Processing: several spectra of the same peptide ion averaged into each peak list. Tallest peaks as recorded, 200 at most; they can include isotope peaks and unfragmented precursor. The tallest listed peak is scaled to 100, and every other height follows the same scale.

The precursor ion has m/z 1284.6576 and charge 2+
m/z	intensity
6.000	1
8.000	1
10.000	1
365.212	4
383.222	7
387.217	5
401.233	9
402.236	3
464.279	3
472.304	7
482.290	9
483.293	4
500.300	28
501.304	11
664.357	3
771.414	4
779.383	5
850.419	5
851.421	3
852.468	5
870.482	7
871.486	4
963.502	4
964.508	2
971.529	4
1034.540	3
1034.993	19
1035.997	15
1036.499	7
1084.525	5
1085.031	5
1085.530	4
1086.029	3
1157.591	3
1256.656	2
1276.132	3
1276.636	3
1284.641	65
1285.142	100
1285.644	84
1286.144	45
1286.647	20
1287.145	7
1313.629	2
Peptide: LSTVVPSSVTGEVDYALADADLAFK (0.99)
Mods: none
Theoretical neutral mass: 2567.3007 Da
Bonds covered: 13 of 24
Matched peaks: {"365.21": "y3", "664.36": "y6", "779.38": "y7", "850.42": "y8", "963.50": "y9", "1034.54": "y10", "1034.99": "y20^2", "1084.53": "y21^2", "401.23": "b4", "500.30": "b5", "771.41": "b8", "870.48": "b9", "971.53": "b10", "1157.59": "b12", "1256.66": "b13", "383.22": "b4-H2O", "482.29": "b5-H2O", "852.47": "b9-H2O", "472.30": "a5", "1276.13": "precursor-NH3^2", "1284.64": "precursor^2", "387.22": "internal STVV", "402.24": "b4+i", "483.29": "b5-H2O+i", "501.30": "b5+i", "851.42": "y8+i", "871.49": "b9+i", "964.51": "y9+i", "1085.03": "y21^2+i", "1085.53": "y21^2+2i", "1086.03": "y21^2+3i", "1276.64": "precursor-NH3^2+i", "1285.14": "precursor^2+i", "1285.64": "precursor^2+2i", "1286.14": "precursor^2+3i"}

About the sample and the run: Taxonomy: Zea mays. Fragmentation used: CID.